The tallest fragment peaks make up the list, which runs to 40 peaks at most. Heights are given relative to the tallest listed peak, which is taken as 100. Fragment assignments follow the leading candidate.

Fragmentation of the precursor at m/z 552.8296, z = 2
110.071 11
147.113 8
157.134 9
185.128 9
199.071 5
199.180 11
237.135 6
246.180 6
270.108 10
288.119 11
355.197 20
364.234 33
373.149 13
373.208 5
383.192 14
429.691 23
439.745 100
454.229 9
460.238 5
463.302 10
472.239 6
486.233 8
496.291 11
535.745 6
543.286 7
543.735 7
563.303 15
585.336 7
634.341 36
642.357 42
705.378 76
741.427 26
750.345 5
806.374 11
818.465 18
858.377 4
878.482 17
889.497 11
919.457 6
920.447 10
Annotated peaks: [(110.071, "Imm-H"), (147.113, "y1"), (199.180, "a2"), (237.135, "int. HV"), (246.180, "y2"), (364.234, "b3"), (439.745, "y8++"), (463.302, "b4"), (496.291, "y9++"), (585.336, "y5"), (642.357, "y6"), (741.427, "y7"), (878.482, "y8")]
Sequences that fit:
1. IIHVGPNQVK 0.99
Modifications: none
Theoretical neutral mass: 1103.6451 Da
Error: -0.4 ppm
Cleavages seen: 7 of 9
Neutral mass: 1103.645 Da
Order not fixed by the main ion series: P6-Q8

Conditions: Sample details: run type: standard. The fragmentation method was HCD. Sample: chemically synthesised peptides.